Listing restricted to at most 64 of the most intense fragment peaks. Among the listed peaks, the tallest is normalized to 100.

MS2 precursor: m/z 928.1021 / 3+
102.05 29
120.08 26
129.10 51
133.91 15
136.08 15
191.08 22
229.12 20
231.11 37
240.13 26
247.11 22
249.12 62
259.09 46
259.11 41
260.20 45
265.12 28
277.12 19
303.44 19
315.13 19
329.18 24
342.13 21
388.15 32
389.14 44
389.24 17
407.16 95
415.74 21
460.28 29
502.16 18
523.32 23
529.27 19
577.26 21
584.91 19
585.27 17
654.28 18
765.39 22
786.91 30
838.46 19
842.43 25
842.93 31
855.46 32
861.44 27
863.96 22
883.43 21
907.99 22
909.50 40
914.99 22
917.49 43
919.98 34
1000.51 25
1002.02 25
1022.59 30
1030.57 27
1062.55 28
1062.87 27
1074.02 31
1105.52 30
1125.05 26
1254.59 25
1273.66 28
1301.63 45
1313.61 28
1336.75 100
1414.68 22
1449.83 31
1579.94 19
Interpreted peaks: 102.05 a1; 120.08 imm(F); 129.10 y1-H2O; 249.12 a2; 259.11 b2-H2O; 260.20 y2; 277.12 b2; 315.13 internal QAD; 329.18 internal AEK; 388.15 b3-H2O; 389.24 y3; 460.28 y4; 786.91 y14++; 842.43 y15-NH3++; 842.93 y15-NH3++ isotope; 917.49 y8; 1000.51 y18++; 1030.57 y9; 1074.02 y19++; 1273.66 y11
Putative peptide: EFEETM[Oxidation]DALQADIDQLEAEKAELK (prob. 0.90)
Modifications: oxidation on M6 | Chemical formula: C118H188N28O47S | Mass error: -2.1 ppm | Matched intensity: 33% | Backbone bonds with an ion: 10 of 23 | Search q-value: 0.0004 | Protein's organism: Homo sapiens | Measured neutral mass: 2781.284 Da | Stretches of unproven order: E1-F2, E3-T5, D7-Q10, A11-I13, D14-Q15, E17-K20, L23-K24

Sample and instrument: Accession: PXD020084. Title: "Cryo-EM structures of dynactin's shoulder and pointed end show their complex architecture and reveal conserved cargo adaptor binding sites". The sample under study is from Homo sapiens. Structural study of the dynactin complex combining cryo-EM with crosslinking mass spectrometry to build models of the shoulder and pointed end. Purified dynactin was crosslinked with BS3, digested, and crosslinked peptides were enriched by strong cation exchange and size exclusion chromatography fractionation before LC-MS/MS; crosslinks support subunit assignment. Conditions of this sample: run type: fraction series; material: purified dynactin complex from brain; treatment: BS3 crosslinking; dose: 1.5 mM BS3; time: 2 hours crosslinking at 4 °C; extract: peptide size exclusion crosslink enrichment; fraction: SEC fraction 10. Peptides were produced with trypsin as the protease. Source instrument: Orbitrap Fusion Lumos.